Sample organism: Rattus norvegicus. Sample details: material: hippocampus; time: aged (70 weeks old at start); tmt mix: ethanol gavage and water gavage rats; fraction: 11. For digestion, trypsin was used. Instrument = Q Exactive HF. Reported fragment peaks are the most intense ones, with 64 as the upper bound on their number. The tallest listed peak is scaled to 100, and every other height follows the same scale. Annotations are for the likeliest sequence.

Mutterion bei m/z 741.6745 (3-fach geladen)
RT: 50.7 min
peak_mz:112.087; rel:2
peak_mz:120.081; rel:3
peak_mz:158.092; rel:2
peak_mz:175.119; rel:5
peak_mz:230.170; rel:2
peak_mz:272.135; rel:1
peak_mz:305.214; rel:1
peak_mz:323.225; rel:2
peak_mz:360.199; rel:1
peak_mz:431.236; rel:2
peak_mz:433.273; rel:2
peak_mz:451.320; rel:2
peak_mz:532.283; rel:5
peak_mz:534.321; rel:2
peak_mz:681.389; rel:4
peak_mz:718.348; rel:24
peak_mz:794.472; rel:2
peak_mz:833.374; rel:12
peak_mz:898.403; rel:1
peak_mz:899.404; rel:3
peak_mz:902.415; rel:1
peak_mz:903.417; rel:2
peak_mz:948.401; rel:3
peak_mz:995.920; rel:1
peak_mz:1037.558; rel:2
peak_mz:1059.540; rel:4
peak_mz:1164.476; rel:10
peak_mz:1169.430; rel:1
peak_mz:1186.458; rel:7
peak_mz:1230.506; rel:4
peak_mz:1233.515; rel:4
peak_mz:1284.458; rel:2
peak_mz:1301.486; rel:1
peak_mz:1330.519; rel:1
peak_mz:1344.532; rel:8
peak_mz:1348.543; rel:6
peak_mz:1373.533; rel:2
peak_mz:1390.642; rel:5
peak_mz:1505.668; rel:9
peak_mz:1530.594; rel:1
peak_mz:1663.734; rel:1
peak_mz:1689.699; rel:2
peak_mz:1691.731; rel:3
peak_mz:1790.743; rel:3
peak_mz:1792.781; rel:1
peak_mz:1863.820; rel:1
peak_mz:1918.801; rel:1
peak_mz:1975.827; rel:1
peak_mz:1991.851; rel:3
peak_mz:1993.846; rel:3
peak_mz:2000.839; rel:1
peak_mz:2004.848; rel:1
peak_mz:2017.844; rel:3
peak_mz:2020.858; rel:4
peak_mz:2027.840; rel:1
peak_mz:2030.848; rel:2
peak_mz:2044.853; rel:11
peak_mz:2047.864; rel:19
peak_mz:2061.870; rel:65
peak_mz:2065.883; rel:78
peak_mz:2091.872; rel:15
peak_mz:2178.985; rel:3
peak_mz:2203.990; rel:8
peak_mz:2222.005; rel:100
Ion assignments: 718.348 y8+, 833.374 y9+, 1164.476 y12+, 1505.668 b10+, 1390.642 b9+, 532.283 y6+, 175.119 y1+, 681.389 b3+, 1059.540 b6+, 1790.743 y17+, 120.081 imm F, 948.401 y10+, 1691.731 b12+, 794.472 b4+, 534.321 b2+, 433.273 b1+, 158.092 y1-NH3+, 431.236 y5+, 1689.699 y16+, 1284.458 y13-NH3+, 112.087 imm R-NH3, 1792.781 b13+, 360.199 y4+, 272.135 y3-NH3+, 1863.820 b14+, 1301.486 y13+, 305.214 intact tag, 1663.734 a12+
Call: [TMTpro]-QTFLQDSEDDGETAAGGR + a sodium ion in place of a proton (+21.982 Da) (site open)
Estimated probability: 0.90
Protein's organism: Rattus norvegicus
Measured neutral mass: 2222.002 Da